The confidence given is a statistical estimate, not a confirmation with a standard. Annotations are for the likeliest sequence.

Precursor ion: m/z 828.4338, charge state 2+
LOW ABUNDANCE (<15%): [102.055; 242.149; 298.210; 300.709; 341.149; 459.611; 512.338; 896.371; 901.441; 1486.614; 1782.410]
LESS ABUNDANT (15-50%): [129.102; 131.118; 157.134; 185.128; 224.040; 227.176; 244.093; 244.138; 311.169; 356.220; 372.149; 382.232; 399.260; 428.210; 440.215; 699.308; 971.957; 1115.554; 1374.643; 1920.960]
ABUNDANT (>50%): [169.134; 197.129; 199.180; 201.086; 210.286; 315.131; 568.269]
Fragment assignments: 129.102 -> y(1)-H2O, 244.093 -> b(2), 315.131 -> b(3), 428.210 -> b(4), 901.441 -> y(9)
Ranking: {"DQALITLDSSGTGLHK": "good, 90%"}
Mods: none
Monoisotopic mass: 1654.8526 Da
Precursor error: +0.3 ppm
Intensity explained: 14%
Observed mass: 1654.853 Da
Order taken from the database: D1-Q2, I5-L7, D8-K16

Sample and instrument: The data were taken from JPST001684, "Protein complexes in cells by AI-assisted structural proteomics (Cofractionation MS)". Organism(s): Bacillus subtilis subsp. subtilis str. 168. The sample: strain: 168. Peptides were generated by digestion with trypsin. Data acquired on Q Exactive.